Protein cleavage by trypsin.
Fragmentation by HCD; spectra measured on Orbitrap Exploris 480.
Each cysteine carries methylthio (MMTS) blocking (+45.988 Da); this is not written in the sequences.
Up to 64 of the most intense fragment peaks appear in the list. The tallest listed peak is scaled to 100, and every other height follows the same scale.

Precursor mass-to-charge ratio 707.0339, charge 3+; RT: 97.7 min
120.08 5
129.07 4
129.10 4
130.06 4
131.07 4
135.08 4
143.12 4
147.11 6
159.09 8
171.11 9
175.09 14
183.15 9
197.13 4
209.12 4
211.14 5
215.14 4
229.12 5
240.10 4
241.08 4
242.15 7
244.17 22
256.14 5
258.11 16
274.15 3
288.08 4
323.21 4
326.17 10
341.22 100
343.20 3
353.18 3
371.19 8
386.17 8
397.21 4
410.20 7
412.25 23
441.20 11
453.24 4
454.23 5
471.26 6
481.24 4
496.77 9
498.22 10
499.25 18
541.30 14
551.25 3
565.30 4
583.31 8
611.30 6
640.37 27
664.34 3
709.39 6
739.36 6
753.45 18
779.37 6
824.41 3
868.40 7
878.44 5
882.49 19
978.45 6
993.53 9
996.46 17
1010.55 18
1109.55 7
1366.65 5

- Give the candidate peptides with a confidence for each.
  1. LGAEGAPIDDGIQEIVEAPPK, near certain

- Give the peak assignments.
  int. GA (129.07), y(1)-H2O (129.10), a(2) (143.12), y(1) (147.11), b(2) (171.11), int. PI-CO (183.15), int. PI (211.14), int. ID (229.12), int. QE-H2O (240.10), b(3) (242.15), y(2) (244.17), int. QE (258.11), int. DDG (288.08), y(3)-H2O (323.21), int. PID (326.17), y(3) (341.22), a(4) (343.20), b(4)-H2O (353.18), b(4) (371.19), int. APID (397.21), b(5)-H2O (410.20), y(4) (412.25), int. PIDD (441.20), a(6) (471.26), b(6)-H2O (481.24), y(9)-H2O(2+) (496.77), int. PIDDG (498.22), b(6) (499.25), y(5) (541.30), int. PIDDGI (611.30), y(6) (640.37), b(8) (709.39), y(7) (753.45), b(9) (824.41), y(8) (882.49), b(11)-H2O (978.45), y(9)-NH3 (993.53), b(11) (996.46), y(9) (1010.55), b(12) (1109.55), b(14) (1366.65)

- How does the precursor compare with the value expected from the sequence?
  -2.2 ppm, based on a calculated m/z of 707.0354.